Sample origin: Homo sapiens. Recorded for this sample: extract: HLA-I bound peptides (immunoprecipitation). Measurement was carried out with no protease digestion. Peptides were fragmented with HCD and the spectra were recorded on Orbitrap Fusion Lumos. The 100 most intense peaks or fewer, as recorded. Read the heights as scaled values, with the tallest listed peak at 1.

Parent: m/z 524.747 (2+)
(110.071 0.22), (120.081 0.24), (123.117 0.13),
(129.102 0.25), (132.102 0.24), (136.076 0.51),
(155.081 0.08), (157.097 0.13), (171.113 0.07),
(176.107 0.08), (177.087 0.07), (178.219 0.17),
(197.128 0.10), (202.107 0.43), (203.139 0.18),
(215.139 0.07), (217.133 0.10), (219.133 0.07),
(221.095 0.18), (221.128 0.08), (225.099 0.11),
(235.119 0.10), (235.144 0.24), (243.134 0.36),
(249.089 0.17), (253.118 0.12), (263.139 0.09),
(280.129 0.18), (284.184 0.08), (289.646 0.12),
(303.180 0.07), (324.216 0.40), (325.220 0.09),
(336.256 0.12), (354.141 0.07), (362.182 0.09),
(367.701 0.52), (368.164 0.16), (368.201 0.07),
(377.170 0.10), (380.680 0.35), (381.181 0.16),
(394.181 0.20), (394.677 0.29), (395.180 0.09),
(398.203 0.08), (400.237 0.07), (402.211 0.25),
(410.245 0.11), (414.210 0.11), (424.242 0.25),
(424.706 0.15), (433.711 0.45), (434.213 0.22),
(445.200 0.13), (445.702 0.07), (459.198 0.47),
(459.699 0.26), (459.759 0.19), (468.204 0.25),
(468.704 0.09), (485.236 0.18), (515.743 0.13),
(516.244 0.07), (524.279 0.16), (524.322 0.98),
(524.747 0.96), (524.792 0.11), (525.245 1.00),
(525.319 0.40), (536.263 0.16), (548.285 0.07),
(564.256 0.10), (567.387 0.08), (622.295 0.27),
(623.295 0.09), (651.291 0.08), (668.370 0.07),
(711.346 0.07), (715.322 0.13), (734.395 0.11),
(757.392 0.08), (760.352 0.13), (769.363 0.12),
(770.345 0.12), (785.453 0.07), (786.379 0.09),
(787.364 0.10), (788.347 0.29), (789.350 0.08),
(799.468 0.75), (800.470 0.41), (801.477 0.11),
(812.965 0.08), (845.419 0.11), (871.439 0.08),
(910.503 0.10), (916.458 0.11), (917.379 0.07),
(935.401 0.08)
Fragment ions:
y1	132.102
y3	398.203
y4	485.236
y5	622.295
y6	769.363
y7^2	433.711
b3	280.129
b5	564.256
b6	651.291
b7	788.347
b7^2	394.677
b8^2	459.198
y2-H2O	243.134
y7-H2O^2	424.706
a2	155.081
a5	536.263
a6	623.295
a7	760.352
precursor-H2O^2	515.743
precursor^2	524.747
int. SHE	354.141
Imm-H	110.071
Imm-F	120.081
b7^2 iso1	395.180
y7^2 iso1	434.213
b8^2 iso1	459.699
precursor-H2O^2 iso1	516.244
precursor^2 iso1	525.245
b7 iso1	789.350
Possible sequences:
  [Gln->pyro-Glu]-QAPFHSHEL [99%]
Modified residues: cyclisation to pyroglutamate on the N-terminus; Molecular formula: C48H65N13O14; Explained intensity: 37%; Bonds covered: 7 of 8; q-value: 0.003; Protein: Tensin-3 (TNS3, Q68CZ2); Residues: 994-1002; Neutral mass: 1047.479 Da